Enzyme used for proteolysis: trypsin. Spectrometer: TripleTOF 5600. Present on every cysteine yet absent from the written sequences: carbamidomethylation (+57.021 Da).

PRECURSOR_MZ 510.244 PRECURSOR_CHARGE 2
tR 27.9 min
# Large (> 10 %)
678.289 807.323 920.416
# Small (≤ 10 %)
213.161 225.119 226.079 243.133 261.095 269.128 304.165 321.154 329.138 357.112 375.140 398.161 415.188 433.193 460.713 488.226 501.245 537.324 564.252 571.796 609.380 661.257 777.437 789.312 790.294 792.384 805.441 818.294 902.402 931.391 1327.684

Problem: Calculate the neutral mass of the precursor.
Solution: That works out to 1018.473 Da: (m/z − 1.00728) × 2.

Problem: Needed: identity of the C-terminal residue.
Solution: Arginine, i.e. R.

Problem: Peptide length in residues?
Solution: Peptide length = 8 residues.

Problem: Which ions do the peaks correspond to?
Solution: b2 = 213.161; y2 = 304.165; y3-H2O = 415.188; y7++ = 460.713; parent-H2O++ = 501.245; y4 = 564.252; y5-NH3 = 661.257; y5 = 678.289; y6-H2O = 789.312; y6-NH3 = 790.294; y6 = 807.323; y7-H2O = 902.402; y7 = 920.416

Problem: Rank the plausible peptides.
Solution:
1. VLENMEER (very high)

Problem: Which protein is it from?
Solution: UDP-N-acetylhexosamine pyrophosphorylase-like protein 1 (uap1l1, A0A8C7UHI6), residues 237 to 244; it is shared, with other genes numbering 1.

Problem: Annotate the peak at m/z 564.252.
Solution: You are looking at y4 at m/z 564.252, which corresponds to the last 4 residues (MEER), charge 1+.

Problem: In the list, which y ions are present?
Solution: y2, y4, y5, y6 and y7.

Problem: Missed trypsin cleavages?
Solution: None present.